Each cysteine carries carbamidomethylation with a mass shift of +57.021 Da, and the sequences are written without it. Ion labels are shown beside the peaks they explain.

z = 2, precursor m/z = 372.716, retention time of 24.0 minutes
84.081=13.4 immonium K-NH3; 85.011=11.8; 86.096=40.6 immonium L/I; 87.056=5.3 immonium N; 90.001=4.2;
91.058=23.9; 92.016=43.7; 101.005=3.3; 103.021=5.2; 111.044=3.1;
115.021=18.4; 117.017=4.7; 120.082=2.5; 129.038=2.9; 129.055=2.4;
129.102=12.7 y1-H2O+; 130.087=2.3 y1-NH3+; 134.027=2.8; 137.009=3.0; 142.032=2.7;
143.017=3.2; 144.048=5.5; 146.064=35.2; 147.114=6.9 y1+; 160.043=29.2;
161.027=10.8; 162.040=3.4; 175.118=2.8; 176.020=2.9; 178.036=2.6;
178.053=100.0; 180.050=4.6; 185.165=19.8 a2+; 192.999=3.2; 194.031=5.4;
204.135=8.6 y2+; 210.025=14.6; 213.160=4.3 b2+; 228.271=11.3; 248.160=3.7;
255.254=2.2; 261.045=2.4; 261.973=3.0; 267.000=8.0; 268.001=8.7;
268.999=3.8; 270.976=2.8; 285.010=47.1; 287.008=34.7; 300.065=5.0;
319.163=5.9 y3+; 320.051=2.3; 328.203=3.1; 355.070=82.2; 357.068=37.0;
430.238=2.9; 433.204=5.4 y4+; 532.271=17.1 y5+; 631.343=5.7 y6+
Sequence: LVVNDGK
Confidence: high
Theoretical neutral mass: 743.4178 Da
Matched intensity: 19%
Bonds covered: 6 of 6
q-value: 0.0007
Neutral mass: 743.417 Da

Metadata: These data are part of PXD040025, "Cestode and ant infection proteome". Species of origin: Temnothorax nylanderi. Digestion protease: trypsin. Mass spectrometer Q Exactive HF, fragmentation HCD.